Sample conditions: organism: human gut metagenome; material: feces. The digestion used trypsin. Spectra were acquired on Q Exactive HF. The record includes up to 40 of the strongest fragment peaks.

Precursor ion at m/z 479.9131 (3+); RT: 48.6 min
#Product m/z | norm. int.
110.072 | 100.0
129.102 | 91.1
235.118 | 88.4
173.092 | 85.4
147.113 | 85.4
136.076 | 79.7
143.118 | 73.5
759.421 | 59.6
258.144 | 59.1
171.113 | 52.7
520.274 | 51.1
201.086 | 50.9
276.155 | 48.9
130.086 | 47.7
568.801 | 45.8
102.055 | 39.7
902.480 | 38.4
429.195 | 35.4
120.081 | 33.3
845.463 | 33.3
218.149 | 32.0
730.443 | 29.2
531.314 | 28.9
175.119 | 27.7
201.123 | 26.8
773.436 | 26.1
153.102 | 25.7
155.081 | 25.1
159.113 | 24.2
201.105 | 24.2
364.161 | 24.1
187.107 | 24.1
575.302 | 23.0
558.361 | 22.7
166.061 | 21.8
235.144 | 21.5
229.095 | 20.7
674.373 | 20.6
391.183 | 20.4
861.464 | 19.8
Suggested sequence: VSDPHEVVALDQ[Deamidated]K
Probability correct: 0.99
Modified residues: deamidation on Q12
Calculated mass: 1436.7147 Da
Precursor mass error: +1.9 ppm
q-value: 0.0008
Fragment annotation:
102.055,imm E
110.072,imm H
129.102,y1-H2O
130.086,y1-NH3
147.113,y1
159.113,a2
187.107,b2
258.144,y2-H2O
276.155,y2
364.161,internal PHE
391.183,y3
429.195,internal ALDQ[Deamidated]
520.274,y9²⁺
568.801,y10²⁺
575.302,y5
674.373,y6
773.436,y7
902.480,y8